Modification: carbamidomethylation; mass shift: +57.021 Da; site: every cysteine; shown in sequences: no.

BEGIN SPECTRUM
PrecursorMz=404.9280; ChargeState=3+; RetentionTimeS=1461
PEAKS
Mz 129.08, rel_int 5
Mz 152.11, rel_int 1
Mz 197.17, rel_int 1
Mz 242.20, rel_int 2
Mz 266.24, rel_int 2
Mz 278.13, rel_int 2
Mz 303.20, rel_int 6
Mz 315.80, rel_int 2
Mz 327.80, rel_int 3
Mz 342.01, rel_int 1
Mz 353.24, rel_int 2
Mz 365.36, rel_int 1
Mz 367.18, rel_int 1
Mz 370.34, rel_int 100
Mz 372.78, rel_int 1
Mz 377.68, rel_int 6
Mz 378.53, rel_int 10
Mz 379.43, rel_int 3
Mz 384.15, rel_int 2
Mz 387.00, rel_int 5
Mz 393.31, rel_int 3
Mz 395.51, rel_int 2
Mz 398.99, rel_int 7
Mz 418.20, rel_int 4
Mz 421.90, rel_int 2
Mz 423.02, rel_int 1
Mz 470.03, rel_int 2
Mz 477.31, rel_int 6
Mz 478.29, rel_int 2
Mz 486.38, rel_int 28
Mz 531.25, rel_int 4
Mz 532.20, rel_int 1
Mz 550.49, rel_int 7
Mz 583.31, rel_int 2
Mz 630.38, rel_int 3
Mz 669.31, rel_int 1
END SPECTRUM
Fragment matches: {"486.38": "y(8)++", "550.49": "y(9)++", "303.20": "y(2)", "477.31": "y(8)-H2O++", "418.20": "y(3)", "531.25": "y(4)", "630.38": "y(5)", "242.20": "b(2)", "583.31": "b(5)", "266.24": "y(4)++", "315.80": "y(5)++", "421.90": "y(7)++", "532.20": "y(4) isotope"}
Shortlist:
1. LKELVVLDKR, 99%
Chemical formula: C55H101N15O15; Precursor error: +1.7 ppm; Measured neutral mass: 1211.762 Da; Order not shown by the fragments: L4-V5, K9-R10

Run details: The specimen is from Eubacterium limosum. Recorded for this sample: strain: ATCC 8486; genome: CP019962.1; material: cells; treatment: gamma-butyrobetaine as growth substrate; dose: 50 mM; medium: defined anaerobic low salt medium. Protease for the digest: trypsin. Instrument for these spectra: Orbitrap Fusion. The fragment scans are low resolution (about ±0.5 m/z).